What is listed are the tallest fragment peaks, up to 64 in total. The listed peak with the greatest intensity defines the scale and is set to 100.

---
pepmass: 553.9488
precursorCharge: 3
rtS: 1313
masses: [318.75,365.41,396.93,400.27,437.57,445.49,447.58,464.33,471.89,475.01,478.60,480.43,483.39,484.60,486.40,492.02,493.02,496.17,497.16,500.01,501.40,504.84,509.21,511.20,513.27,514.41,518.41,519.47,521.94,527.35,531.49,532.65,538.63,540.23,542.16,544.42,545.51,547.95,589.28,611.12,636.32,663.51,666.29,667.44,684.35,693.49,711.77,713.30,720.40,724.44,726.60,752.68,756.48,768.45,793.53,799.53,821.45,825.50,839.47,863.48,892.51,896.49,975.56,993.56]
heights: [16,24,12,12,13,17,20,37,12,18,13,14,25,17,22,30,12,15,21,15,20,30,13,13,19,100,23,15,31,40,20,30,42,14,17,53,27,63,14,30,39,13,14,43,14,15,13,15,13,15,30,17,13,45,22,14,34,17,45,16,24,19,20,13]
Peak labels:
* 483.39 = y4
* 667.44 = y6
* 768.45 = y7
* 839.47 = y8
* 726.60 = y14^2
* 464.33 = b5
* 636.32 = b6
* 318.75 = b6^2
* 693.49 = b7
* 821.45 = b8
* 892.51 = b9
* 993.56 = b10
* 589.28 = b12^2
* 975.56 = b10-18
* 547.95 = prec-18^3
Candidates:
1. HAGVVD(+57.02)GQATIANGHR (80%)
Measured neutral mass: 1658.825 Da

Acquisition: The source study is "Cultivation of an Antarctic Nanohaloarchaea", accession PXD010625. Recorded for this sample: run type: fraction series; organism: Candidatus Nanohaloarchaeum antarcticus with Halorubrum lacusprofundi (enrichment co-culture); material: cells (whole cell protein extract); extract: SDS-PAGE gel slice, in-gel trypsin digest; fraction: gel slice 52-95 kDa. Proteins were subjected to digestion with trypsin. MS instrument: Orbitrap Fusion Lumos. Low-resolution MS/MS; allow 0.5 m/z on fragment masses.